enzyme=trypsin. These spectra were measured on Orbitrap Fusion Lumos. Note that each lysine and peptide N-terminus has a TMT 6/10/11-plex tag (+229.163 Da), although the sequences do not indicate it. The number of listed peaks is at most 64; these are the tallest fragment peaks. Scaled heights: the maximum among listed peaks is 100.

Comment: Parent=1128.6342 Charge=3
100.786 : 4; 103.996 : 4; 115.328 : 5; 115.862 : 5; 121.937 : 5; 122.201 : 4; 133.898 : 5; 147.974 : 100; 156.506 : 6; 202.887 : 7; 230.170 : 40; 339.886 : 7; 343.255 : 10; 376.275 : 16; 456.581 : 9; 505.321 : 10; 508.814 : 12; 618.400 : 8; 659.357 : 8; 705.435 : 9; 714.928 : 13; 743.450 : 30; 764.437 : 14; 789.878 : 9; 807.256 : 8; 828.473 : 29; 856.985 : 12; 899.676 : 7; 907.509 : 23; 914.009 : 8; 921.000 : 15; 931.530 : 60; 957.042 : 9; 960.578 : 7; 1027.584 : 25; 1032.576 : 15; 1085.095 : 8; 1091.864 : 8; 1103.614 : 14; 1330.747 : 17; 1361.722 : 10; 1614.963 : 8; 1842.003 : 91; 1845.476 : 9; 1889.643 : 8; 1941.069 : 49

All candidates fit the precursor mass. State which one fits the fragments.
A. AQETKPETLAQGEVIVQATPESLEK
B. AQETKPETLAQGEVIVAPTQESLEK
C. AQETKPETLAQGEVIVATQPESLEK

AQETKPETLAQGEVIVQATPESLEK, candidate A. How many b and y ions match? 16 for A, 13 for B and 14 for C.

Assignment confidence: 0.99
Peaks accounted for: {"y(1)": 376.275, "y(2)": 505.321, "y(3)": 618.400, "y(4)": 705.435, "y(6)": 931.530, "y(7)": 1032.576, "y(8)": 1103.614, "y(10)": 1330.747, "b(4)": 659.357, "b(5)^2": 508.814, "b(10)^2": 764.437, "b(11)^2": 828.473, "b(12)^2": 856.985, "b(13)": 1842.003, "b(14)": 1941.069, "b(15)^2": 1027.584, "tag ion": 230.170}